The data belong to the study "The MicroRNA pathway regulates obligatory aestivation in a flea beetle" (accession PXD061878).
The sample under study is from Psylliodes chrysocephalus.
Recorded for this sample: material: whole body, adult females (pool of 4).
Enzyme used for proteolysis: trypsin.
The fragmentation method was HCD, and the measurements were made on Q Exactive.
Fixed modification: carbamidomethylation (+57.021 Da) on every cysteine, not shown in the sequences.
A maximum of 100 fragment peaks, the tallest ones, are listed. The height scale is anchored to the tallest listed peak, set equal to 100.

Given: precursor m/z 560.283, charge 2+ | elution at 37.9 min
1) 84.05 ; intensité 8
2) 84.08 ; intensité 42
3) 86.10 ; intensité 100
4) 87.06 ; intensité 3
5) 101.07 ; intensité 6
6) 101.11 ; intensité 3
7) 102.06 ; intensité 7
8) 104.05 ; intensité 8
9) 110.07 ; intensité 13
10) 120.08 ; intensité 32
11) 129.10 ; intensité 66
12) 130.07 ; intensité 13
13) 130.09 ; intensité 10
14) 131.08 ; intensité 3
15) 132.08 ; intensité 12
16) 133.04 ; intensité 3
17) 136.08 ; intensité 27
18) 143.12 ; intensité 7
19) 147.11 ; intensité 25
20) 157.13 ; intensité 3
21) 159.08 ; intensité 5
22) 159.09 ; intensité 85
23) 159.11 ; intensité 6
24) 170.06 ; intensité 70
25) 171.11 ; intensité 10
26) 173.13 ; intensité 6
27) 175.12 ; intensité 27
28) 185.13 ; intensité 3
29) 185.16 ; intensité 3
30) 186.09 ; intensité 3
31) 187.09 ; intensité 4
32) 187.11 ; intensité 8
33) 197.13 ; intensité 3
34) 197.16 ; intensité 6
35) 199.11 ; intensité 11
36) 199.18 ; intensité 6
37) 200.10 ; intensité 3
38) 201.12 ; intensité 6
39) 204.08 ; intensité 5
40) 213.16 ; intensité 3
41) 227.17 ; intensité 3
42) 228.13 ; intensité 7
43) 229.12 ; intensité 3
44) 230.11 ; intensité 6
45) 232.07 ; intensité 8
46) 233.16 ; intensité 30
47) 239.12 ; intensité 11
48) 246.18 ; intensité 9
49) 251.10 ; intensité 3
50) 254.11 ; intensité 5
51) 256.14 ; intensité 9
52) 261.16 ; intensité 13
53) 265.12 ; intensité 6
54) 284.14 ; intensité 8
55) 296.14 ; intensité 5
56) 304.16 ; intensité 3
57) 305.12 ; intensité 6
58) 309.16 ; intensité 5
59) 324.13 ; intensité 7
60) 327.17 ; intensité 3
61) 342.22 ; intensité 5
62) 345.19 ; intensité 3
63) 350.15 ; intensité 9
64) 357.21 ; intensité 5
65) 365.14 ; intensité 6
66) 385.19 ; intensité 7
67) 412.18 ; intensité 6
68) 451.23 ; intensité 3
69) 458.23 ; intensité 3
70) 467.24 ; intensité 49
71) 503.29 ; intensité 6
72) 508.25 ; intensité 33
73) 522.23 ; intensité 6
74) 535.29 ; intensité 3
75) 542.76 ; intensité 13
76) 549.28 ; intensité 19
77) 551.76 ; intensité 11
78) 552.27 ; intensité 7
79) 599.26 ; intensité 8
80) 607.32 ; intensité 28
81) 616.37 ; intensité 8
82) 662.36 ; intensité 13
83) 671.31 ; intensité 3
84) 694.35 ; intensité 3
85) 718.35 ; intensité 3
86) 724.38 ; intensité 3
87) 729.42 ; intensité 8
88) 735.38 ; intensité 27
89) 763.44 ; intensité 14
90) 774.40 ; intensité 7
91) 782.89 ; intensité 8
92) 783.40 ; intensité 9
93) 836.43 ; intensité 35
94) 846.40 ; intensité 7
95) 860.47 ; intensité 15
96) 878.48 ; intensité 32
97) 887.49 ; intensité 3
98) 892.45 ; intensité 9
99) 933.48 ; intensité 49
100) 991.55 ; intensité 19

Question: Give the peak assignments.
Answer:
175.12  y(1)
304.16  y(2)
451.23  y(3)
508.25  y(4)
607.32  y(5)
735.38  y(6)
836.43  y(7)
933.48  y(8)
467.24  y(8)²⁺
284.14  b(2)
385.19  b(3)
718.35  y(6)-NH3
458.23  y(8)-H2O²⁺
256.14  a(2)
309.16  int PTQ-H2O
327.17  int PTQ
84.05  Imm-E-H2O
101.07  Imm-Q
102.06  Imm-E
120.08  Imm-F
159.09  Imm-W

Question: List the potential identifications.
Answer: WPTQVGFER - confident, 99%

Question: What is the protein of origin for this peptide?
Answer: Cytochrome P450 (PSYICH_LOCUS5087, A0A9P0CLK3), residues 384 to 392.